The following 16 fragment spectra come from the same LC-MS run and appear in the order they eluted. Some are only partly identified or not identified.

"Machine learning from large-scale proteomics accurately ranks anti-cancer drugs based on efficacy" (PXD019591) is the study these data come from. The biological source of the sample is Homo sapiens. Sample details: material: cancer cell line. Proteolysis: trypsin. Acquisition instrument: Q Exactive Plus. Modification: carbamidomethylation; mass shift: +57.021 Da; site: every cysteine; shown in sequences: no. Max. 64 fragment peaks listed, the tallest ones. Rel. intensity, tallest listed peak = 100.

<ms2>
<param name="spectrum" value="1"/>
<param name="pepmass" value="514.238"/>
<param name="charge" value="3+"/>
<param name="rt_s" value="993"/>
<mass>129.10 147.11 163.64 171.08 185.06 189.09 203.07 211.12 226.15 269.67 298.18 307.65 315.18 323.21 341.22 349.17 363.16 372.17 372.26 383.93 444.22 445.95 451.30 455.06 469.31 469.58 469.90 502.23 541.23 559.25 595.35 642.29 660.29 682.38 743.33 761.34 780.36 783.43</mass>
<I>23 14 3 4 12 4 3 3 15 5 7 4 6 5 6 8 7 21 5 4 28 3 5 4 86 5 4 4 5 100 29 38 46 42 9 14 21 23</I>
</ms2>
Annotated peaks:
ion	m/z
y1 +K	147.11
y3 +PK	372.26
y4 +P	469.31
y7 +SGS[Phospho]	780.36
b3 +RAS	315.18
b4 +E	444.22
b5 +D	559.25
b6 +T	660.29
b7 +T	761.34
y1-H2O	129.10
y4-H2O	451.30
y5-H3PO4++	269.67
y6-H3PO4	595.35
y6-H3PO4++	298.18
y7-H3PO4	682.38
y8-H3PO4	783.43
b2-NH3	211.12
b5-H2O	541.23
b6-H2O	642.29
b7-H2O	743.33
b7-H2O++	372.17
internal TS-H2O	171.08
internal TS	189.09
internal PK	226.15
internal PPK	323.21
Proposed sequence: RASEDTTSGS[Phospho]PPKK
Estimated confidence: very strong
Formula: C59H102N19O27P | Theoretical neutral mass: 1539.6930 Da

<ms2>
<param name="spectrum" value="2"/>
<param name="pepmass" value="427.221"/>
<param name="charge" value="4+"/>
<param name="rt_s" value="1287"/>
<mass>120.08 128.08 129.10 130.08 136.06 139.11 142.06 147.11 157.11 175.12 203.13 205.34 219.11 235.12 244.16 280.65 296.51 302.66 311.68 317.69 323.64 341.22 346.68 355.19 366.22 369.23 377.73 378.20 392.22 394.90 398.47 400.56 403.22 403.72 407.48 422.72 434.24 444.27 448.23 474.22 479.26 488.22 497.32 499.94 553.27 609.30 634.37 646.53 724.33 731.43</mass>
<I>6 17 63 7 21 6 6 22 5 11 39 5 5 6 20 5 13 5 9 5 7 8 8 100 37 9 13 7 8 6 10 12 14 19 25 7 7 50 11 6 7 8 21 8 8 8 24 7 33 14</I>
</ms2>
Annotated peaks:
ion	m/z
y1 +K	147.11
y2 +P	244.16
y3 +P	341.22
y4 +R	497.32
y5 +H	634.37
y5++	317.69
y6 +P	731.43
y6++	366.22
b8++	488.22
y1-H2O	129.10
b5-H2O++	311.68
b6-H3PO4++	355.19
b7-H3PO4++	403.72
precursor-H2O++++	422.72
Proposed sequence: RERPTS[Phospho]PAPHRPPK
Estimated confidence: moderate
Competing matches: RERPT[Phospho]SPAPHRPPK - very weak
Too few site-determining ions to place the modification firmly.

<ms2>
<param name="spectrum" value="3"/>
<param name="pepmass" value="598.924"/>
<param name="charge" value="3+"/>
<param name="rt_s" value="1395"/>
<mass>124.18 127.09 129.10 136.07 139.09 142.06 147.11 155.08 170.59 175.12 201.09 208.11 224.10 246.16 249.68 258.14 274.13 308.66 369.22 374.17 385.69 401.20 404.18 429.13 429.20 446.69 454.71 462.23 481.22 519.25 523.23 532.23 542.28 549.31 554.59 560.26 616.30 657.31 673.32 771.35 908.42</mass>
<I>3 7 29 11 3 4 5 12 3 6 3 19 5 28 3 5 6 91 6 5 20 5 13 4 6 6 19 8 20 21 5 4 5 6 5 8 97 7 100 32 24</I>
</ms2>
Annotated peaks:
ion	m/z
y1 +R	175.12
y2 +A	246.16
y4 +SE	462.23
y5 +G	519.25
y6 +P	616.30
y6++	308.66
y7 +G	673.32
y8++ +P	385.69
b2 +GP	155.08
b4 +HH	429.20
b5 +L	542.28
b6 +D	657.31
b7 +N	771.35
b3-H2O	274.13
a2	127.09
a4	401.20
internal EA	201.09
Proposed sequence: GPHHLDNSS[Phospho]PGPGSEAR
Estimated confidence: moderate
Competing matches: GPHHLDNS[Phospho]SPGPGSEAR - very weak
Too few site-determining ions to place the modification firmly.

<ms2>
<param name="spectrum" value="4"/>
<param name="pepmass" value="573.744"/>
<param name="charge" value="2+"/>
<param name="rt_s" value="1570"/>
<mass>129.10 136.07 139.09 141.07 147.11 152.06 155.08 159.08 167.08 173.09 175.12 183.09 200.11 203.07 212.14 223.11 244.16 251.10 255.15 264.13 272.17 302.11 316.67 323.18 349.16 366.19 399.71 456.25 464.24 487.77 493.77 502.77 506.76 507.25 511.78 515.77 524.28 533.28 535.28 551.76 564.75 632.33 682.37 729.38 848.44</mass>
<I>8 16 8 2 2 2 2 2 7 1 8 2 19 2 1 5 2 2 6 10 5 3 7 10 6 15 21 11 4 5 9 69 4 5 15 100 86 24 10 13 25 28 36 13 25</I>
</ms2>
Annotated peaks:
ion	m/z
y1 +R	175.12
y4 +STT	464.24
y5 +A	535.28
y6 +P	632.33
y6++	316.67
y7 +P	729.38
b2 +YS	251.10
y8-H3PO4++	399.71
a2	223.11
Proposed sequence: YSS[Phospho]PPASTTR
Estimated confidence: very strong
Formula: C45H72N13O20P | Theoretical neutral mass: 1145.4754 Da | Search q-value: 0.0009

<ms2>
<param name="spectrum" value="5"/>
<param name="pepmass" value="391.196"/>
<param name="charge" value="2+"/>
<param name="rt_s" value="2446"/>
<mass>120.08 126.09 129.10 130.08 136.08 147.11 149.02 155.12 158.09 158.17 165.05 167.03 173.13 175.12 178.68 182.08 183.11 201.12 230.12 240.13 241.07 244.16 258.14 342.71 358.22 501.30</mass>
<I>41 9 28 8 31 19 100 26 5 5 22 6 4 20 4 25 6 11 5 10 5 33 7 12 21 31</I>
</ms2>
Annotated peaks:
ion	m/z
y1 +K	147.11
y2 +P	244.16
y5 +GSL	501.30
y1-H2O	129.10
y1-NH3	130.08
b2-H3PO4	183.11
b3-H3PO4	240.13
internal LGS	258.14
Proposed sequence: S[Phospho]LGSLPK
Estimated confidence: strong
Formula: C31H57N8O13P | Theoretical neutral mass: 780.3783 Da

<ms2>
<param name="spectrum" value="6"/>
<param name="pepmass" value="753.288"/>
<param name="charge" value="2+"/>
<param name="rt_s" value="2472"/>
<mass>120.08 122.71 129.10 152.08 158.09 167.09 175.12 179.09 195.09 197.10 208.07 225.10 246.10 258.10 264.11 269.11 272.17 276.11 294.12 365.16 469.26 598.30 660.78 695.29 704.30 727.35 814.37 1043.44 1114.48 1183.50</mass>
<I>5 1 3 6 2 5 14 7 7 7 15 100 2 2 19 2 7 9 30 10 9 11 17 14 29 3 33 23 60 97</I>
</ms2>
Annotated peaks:
ion	m/z
y1 +R	175.12
y3 +FF	469.26
y4 +E	598.30
y5 +E	727.35
y6 +S	814.37
y8 +ND	1043.44
y9 +A	1114.48
b2 +SH	225.10
y1-NH3	158.09
y10-H3PO4	1183.50
y11-H3PO4++	660.78
b3-H3PO4	294.12
b4-H3PO4	365.16
a2	197.10
precursor-H3PO4++	704.30
F immonium	120.08
Proposed sequence: SHS[Phospho]ANDSEEFFR
Estimated confidence: very strong
Formula: C60H85N18O26P | Theoretical neutral mass: 1504.5620 Da | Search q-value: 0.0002

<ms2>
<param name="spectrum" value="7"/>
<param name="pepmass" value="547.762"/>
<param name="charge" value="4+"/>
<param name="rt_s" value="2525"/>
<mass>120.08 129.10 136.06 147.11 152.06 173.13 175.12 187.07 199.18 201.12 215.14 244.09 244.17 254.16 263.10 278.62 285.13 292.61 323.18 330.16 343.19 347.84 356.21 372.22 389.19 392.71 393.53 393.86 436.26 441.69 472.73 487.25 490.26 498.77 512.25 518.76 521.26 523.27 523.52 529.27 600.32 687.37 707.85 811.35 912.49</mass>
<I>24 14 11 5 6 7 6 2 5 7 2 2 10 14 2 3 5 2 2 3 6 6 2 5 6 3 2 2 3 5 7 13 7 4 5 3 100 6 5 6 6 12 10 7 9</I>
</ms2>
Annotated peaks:
ion	m/z
y1 +R	175.12
y4 +PQE	529.27
y5++ +R	343.19
y8++ +GSD	472.73
y9++ +P	521.26
y9+++	347.84
y10+++ +H	393.53
b2 +RP	254.16
y4-NH3	512.25
b3-H3PO4	323.18
b4-H3PO4	436.26
b8-H3PO4	912.49
precursor-H3PO4++++	523.27
internal LS-CO	173.13
internal LS	201.12
internal FH	285.13
internal LSE	330.16
F immonium	120.08
precursor-H3PO4++++ isotope	523.52
Proposed sequence: RPS[Phospho]LLSEFHPGSDRPQER
Estimated confidence: moderate
Competing matches: RPSLLS[Phospho]EFHPGSDRPQER - very weak
Too few site-determining ions to place the modification firmly.

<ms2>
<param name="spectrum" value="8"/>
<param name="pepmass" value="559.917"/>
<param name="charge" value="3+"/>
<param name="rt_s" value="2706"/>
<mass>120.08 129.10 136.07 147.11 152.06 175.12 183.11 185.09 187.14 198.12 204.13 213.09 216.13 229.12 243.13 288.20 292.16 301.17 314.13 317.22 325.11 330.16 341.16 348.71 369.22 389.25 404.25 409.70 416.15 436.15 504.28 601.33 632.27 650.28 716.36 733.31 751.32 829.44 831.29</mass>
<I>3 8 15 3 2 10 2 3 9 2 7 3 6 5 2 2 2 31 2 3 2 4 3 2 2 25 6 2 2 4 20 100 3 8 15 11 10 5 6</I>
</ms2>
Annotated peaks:
ion	m/z
y1 +R	175.12
y2 +L	288.20
y3 +T	389.25
y4 +D	504.28
y5 +P	601.33
y5++	301.17
y6 +D	716.36
y7 +L	829.44
b2 +SK	216.13
y5-H2O++	292.16
b2-H2O	198.12
b6-H3PO4	650.28
b7-H3PO4	751.32
b7-H2O	831.29
b7-H2O++	416.15
internal DP-CO	185.09
internal DP	213.09
internal LD	229.12
internal PDT	314.13
internal TLD	330.16
Y immonium	136.07
Proposed sequence: SKSDS[Phospho]YTLDPDTLR
Estimated confidence: weak
Competing matches: SKS[Phospho]DSYTLDPDTLR - very weak; S[Phospho]KSDSYTLDPDTLR - very weak
Too few site-determining ions to place the modification firmly.

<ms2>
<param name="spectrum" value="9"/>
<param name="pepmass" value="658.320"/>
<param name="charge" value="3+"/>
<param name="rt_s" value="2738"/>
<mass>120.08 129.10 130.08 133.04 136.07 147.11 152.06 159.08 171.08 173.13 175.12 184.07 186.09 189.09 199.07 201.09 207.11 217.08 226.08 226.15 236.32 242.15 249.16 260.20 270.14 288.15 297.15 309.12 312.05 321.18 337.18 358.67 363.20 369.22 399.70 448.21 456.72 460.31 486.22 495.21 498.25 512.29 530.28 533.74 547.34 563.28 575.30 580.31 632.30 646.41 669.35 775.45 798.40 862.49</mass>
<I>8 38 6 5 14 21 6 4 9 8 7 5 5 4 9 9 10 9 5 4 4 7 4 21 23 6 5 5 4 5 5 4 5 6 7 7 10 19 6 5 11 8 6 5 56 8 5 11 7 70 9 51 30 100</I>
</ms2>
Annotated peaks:
ion	m/z
y1 +K	147.11
y2 +L	260.20
y4 +TV	460.31
y5 +S	547.34
y6 +V	646.41
y7 +E	775.45
y8 +S	862.49
y1-H2O	129.10
y1-NH3	130.08
y10-H2O++	530.28
b3-H3PO4	270.14
b7-H3PO4	669.35
b8-H3PO4	798.40
b8-H3PO4++	399.70
b9-H3PO4++	456.72
internal TS-H2O	171.08
internal TS	189.09
internal SE-H2O	199.07
internal AE	201.09
internal SE	217.08
internal VST	288.15
Proposed sequence: S[Phospho]SLKAEAENTSEVSTVLK
Estimated confidence: weak
Competing matches: SS[Phospho]LKAEAENTSEVSTVLK - weak
Too few site-determining ions to place the modification firmly.

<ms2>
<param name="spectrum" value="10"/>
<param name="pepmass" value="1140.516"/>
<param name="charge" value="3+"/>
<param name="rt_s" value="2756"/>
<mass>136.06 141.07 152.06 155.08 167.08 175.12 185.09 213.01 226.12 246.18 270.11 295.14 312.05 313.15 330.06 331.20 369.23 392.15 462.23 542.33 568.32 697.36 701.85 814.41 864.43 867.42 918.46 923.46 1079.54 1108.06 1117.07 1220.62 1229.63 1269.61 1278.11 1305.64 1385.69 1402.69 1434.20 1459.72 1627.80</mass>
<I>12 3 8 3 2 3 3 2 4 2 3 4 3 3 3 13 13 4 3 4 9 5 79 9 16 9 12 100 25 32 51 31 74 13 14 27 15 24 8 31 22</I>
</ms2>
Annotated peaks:
ion	m/z
y1 +R	175.12
y3 +PP	369.23
y5 +AQ	568.32
y6 +E	697.36
y8 +PE	923.46
y8++	462.23
y10 +GV	1079.54
y12 +PE	1305.64
y13 +P	1402.69
y13++	701.85
y14 +G	1459.72
y16 +PA	1627.80
y16++	814.41
y22-H3PO4++	1117.07
y24-H3PO4++	1229.63
y24-H2O++	1269.61
b2-H2O	141.07
b3-H2O	270.11
internal PG	155.08
internal PS-H2O	167.08
internal PS	185.09
internal PQ	226.12
internal QPS-H2O	295.14
internal QPS	313.15
Proposed sequence: GTEPS[Phospho]PGGTPQPSRPVS[Phospho]PAGPPEGVPEEAQPPR
Estimated confidence: weak
Competing matches: GTEPS[Phospho]PGGTPQPS[Phospho]RPVSPAGPPEGVPEEAQPPR - very weak; GT[Phospho]EPSPGGTPQPSRPVS[Phospho]PAGPPEGVPEEAQPPR - very weak
Too few site-determining ions to place the modification firmly.

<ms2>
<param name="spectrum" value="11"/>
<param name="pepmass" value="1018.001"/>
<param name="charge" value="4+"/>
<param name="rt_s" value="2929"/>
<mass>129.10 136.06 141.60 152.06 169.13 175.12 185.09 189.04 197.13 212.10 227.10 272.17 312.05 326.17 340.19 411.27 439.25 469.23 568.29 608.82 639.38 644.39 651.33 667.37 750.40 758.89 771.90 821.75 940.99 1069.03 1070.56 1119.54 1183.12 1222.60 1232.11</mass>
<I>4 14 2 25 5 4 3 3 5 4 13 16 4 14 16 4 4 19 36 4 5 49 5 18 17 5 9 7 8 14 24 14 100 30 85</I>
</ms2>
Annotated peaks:
ion	m/z
y1 +R	175.12
y2 +P	272.17
y5 +PFK	644.39
y11++	608.82
y14++ +PTQ	771.90
y19++	1069.03
y20++ +T	1119.54
y22++ +PQ	1232.11
y22+++	821.75
b2 +VP	197.13
b3 +E	326.17
b4 +I	439.25
b5 +E	568.29
b6 +V	667.37
y20-H3PO4++	1070.56
y22-H3PO4++	1183.12
b7-H2O	750.40
a2	169.13
internal PN	212.10
internal PE	227.10
internal PEI	340.19
internal PEIE	469.23
Proposed sequence: VPEIEVTVEGPNNNNPQTSAVRT[Phospho]PTQTNGSNVPFKPR
Estimated confidence: weak
Competing matches: VPEIEVTVEGPNNNNPQTS[Phospho]AVRTPTQTNGSNVPFKPR - very weak
Too few site-determining ions to place the modification firmly.

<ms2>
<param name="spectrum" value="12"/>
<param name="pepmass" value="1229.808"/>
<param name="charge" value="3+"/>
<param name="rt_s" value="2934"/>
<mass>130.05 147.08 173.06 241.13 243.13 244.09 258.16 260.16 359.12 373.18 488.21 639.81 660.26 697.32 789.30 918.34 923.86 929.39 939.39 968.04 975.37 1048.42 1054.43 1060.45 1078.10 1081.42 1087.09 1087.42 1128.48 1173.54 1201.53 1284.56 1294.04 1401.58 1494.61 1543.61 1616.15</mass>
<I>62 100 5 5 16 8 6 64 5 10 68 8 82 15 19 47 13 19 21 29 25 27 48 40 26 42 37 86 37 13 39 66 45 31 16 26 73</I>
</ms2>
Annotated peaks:
ion	m/z
y1 +Q	147.08
y2 +L	260.16
b2 +TR	258.16
b3 +D	373.18
b4 +D	488.21
b6 +GD	660.26
b7 +E	789.30
b8 +E	918.34
b9 +G	975.37
b11 +LL	1201.53
y1-NH3	130.05
y2-NH3	243.13
b2-NH3	241.13
b12-H3PO4	1284.56
b16-H3PO4++	923.86
a11	1173.54
internal DG	173.06
internal QD	244.09
internal ADDG	359.12
Proposed sequence: TRDDGDEEGLLT[Phospho]HS[Phospho]EEELEHSQDTDADDGALQ
Estimated confidence: moderate
Competing matches: TRDDGDEEGLLTHS[Phospho]EEELEHS[Phospho]QDTDADDGALQ - very weak; TRDDGDEEGLLT[Phospho]HSEEELEHS[Phospho]QDTDADDGALQ - very weak
Too few site-determining ions to place the modification firmly.

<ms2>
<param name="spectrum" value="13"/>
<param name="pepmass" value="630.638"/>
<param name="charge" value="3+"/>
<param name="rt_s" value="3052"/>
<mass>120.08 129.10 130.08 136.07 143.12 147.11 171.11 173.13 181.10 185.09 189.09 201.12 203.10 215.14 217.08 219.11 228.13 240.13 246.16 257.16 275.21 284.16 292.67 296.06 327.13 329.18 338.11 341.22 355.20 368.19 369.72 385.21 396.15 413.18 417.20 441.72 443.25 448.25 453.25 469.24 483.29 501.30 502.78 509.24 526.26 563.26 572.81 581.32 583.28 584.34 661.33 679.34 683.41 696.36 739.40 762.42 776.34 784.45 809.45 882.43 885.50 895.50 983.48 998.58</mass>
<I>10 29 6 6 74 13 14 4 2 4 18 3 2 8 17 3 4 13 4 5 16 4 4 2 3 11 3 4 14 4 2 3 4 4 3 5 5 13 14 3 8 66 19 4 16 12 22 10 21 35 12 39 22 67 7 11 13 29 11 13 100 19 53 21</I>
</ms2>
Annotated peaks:
ion	m/z
y1 +K	147.11
y2 +K	275.21
y4 +PE	501.30
y7 +TVT[Phospho]	882.43
y7++	441.72
y8 +T	983.48
b2 +GI	171.11
b3 +S[Phospho]	338.11
y1-H2O	129.10
y1-NH3	130.08
y4-H2O	483.29
y5-H3PO4	584.34
y5-H3PO4++	292.67
y6-H3PO4	683.41
y7-H3PO4	784.45
y8-H3PO4	885.50
y8-H3PO4++	443.25
y9-H3PO4	998.58
b3-H3PO4	240.13
b4-H3PO4	368.19
b5-H3PO4	469.24
b6-H3PO4	583.28
b7-H3PO4	696.36
b7-H2O	776.34
b8-H3PO4	809.45
a2	143.12
internal TV-CO	173.13
internal TT-H2O	185.09
internal TV	201.12
internal TT	203.10
internal IT	215.14
internal NL	228.13
internal S[Phospho]Q	296.06
internal TNL	329.18
internal NLI	341.22
internal PEK	355.20
Proposed sequence: GIS[Phospho]QTNLITTVT[Phospho]PEKK
Estimated confidence: strong
Competing matches: GISQT[Phospho]NLITTVT[Phospho]PEKK - very weak
Too few site-determining ions to place the modification firmly.
Formula: C75H134N20O32P2 | Theoretical neutral mass: 1888.8948 Da

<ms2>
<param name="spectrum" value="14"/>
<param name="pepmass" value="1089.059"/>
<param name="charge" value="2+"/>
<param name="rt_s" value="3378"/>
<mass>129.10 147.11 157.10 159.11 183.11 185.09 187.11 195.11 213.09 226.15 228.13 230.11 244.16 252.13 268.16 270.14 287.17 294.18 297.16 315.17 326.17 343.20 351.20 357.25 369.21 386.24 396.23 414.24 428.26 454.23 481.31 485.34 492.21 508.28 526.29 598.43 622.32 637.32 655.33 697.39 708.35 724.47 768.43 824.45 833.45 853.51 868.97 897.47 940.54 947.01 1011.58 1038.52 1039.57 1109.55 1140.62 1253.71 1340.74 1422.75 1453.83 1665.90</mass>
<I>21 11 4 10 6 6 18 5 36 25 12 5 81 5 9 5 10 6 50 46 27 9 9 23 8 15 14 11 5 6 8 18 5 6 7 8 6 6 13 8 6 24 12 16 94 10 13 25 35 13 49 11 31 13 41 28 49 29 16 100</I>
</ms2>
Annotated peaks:
ion	m/z
y1 +K	147.11
y2 +P	244.16
y3 +L	357.25
y4 +K	485.34
y5 +I	598.43
y9	1038.52
y10 +A	1109.55
b2 +VS	187.11
b4 +VG	343.20
b5 +A	414.24
y1-H2O	129.10
y7-H3PO4	724.47
y8-H3PO4	853.51
y9-H3PO4	940.54
y10-H3PO4	1011.58
y11-H3PO4	1140.62
y12-H3PO4	1253.71
y13-H3PO4	1340.74
y14-H3PO4	1453.83
y16-H3PO4	1665.90
y16-H3PO4++	833.45
y17-H3PO4++	868.97
y18-H3PO4++	897.47
y19-H3PO4++	947.01
b3-H2O	268.16
b5-H2O	396.23
a2	159.11
a5	386.24
internal VG	157.10
internal PD-CO	185.09
internal PD	213.09
internal VGA	228.13
internal SVGA	315.17
internal PDL	326.17
internal PDLSL	526.29
internal PDLSLE	655.33
Proposed sequence: VSVGAPDLSLEASEGS[Phospho]IKLPK
Estimated confidence: strong
Formula: C92H158N23O35P | Theoretical neutral mass: 2176.1028 Da

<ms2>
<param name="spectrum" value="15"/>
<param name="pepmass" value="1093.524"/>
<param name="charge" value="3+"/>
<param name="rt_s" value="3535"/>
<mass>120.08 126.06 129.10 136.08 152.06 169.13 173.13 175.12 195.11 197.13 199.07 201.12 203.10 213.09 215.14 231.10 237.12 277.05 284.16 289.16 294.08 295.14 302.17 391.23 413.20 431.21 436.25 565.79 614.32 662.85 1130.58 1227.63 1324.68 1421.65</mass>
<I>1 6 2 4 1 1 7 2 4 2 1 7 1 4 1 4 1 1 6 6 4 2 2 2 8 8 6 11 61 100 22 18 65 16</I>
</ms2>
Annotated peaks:
ion	m/z
y1 +R	175.12
y2 +N	289.16
y10	1130.58
y10++	565.79
y11 +P	1227.63
y11++	614.32
y12 +P	1324.68
y12++	662.85
b2 +SL	201.12
b3 +T	302.17
b4 +E	431.21
b3-H2O	284.16
b4-H2O	413.20
b13-H3PO4	1421.65
a2	173.13
internal PV-CO	169.13
internal PP	195.11
internal PV	197.13
internal TT	203.10
internal TE-H2O	213.09
internal LT	215.14
internal TE	231.10
internal PPPV	391.23
internal PPLQ	436.25
F immonium	120.08
Proposed sequence: SLTEISTDFDRSS[Phospho]PPLQPPPVNSLTTENR
Estimated confidence: weak
Competing matches: SLTEISTDFDRS[Phospho]SPPLQPPPVNSLTTENR - very weak; SLTEIS[Phospho]TDFDRSSPPLQPPPVNSLTTENR - very weak; SLTEIST[Phospho]DFDRSSPPLQPPPVNSLTTENR - very weak
Too few site-determining ions to place the modification firmly.

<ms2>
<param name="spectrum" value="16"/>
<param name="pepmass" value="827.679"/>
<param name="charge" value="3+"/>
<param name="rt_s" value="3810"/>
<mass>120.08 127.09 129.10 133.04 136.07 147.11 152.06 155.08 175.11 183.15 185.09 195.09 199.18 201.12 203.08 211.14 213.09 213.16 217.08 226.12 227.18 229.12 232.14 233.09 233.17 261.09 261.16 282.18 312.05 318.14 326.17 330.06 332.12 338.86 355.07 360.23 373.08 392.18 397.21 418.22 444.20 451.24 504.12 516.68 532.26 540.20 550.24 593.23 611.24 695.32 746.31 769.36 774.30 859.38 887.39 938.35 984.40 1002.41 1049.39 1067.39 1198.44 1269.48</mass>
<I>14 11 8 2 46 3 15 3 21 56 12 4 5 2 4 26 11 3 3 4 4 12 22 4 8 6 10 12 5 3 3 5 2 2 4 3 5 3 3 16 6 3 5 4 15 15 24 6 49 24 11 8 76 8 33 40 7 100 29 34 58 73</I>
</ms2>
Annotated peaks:
ion	m/z
y2 +GR	232.14
y3 +W	418.22
y4 +N	532.26
y5 +Y	695.32
y6 +Y[Phospho]	938.35
y7 +E	1067.39
y8 +M	1198.44
y9 +A	1269.48
b2 +HG	195.09
b5 +SEE	540.20
b6 +A	611.24
b7 +Y	774.30
b8 +I	887.39
b8++	444.20
b9 +D	1002.41
b10++ +P	550.24
y7-H2O	1049.39
b6-H2O	593.23
b9-H2O	984.40
a7	746.31
internal PI-CO	183.15
internal DP-CO	185.09
internal ID-CO	201.12
internal AM	203.08
internal PI	211.14
internal DP	213.09
internal SE	217.08
internal ID	229.12
internal ME-CO	233.09
internal ME	261.09
internal PIA	282.18
internal IDP	326.17
internal EY[Phospho]-H2O	355.07
internal EY[Phospho]	373.08
internal YID	392.18
internal DPIA	397.21
internal MEY[Phospho]	504.12
Proposed sequence: HGSEEAYIDPIAMEY[Phospho]YNWGR
Estimated confidence: very strong
Formula: C108H150N27O37PS | Theoretical neutral mass: 2480.0144 Da | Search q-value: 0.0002